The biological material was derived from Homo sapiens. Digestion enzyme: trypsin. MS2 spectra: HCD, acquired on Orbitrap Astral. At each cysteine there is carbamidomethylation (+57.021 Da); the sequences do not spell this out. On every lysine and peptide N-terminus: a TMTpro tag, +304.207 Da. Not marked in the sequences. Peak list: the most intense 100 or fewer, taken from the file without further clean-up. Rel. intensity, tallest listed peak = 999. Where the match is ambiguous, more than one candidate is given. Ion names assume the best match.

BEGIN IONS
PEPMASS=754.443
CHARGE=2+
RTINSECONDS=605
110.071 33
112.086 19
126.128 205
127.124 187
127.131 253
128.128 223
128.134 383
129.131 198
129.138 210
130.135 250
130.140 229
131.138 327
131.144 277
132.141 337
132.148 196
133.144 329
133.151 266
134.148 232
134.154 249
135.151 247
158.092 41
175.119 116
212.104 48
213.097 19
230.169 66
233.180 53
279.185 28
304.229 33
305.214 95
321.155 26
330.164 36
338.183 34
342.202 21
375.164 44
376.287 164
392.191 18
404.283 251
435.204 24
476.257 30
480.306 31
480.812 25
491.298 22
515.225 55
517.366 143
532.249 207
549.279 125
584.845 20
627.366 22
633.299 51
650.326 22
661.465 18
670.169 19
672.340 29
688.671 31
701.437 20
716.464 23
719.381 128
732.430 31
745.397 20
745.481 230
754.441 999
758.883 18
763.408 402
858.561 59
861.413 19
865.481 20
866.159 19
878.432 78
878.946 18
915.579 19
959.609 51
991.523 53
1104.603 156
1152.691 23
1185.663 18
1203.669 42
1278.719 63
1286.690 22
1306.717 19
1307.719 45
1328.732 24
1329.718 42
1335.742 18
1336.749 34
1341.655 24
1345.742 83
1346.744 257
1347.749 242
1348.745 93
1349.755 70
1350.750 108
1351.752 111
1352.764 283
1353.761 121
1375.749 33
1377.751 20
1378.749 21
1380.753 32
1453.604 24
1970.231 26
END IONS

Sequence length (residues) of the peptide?
10 residues long.

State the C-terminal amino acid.
That is arginine (R).

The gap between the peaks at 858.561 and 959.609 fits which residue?
The gap amounts to 101.048; the matching residue is threonine (T) at residue mass 101.048.

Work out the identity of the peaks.
175.119 → y1
338.183 → y2
549.279 → y4
650.326 → y5
763.408 → y6
878.432 → y7
991.523 → y8
1104.603 → y9
404.283 → b1
517.366 → b2
745.481 → b4
858.561 → b5
959.609 → b6
158.092 → y1-17
321.155 → y2-17
435.204 → y3-17
532.249 → y4-17
633.299 → y5-17
745.397 → y6-18
861.413 → y7-17
1152.691 → b8-18
376.287 → a1
754.441 → prec(2+)
212.104 → internal PN
330.164 → internal DLT
342.202 → internal ILD
375.164 → internal PNY
112.086 → imm R-17
305.214 → cleaved tag
126.128 → tag reporter
127.124 → tag reporter
127.131 → tag reporter
128.128 → tag reporter
128.134 → tag reporter
129.131 → tag reporter
129.138 → tag reporter
130.135 → tag reporter
130.140 → tag reporter
131.138 → tag reporter
131.144 → tag reporter
132.141 → tag reporter
132.148 → tag reporter
133.144 → tag reporter
133.151 → tag reporter
134.148 → tag reporter
134.154 → tag reporter
135.151 → tag reporter

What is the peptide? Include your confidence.
1) VILDLTPNYR (0.99)

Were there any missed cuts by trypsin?
No missed sites.

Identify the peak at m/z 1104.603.
m/z: 1104.603 | Ion: y9 | Description: the last 9 residues (ILDLTPNYR), charge 1+

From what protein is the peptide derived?
Amino acid transporter heavy chain SLC3A2 (SLC3A2, P08195), residues 304 to 313.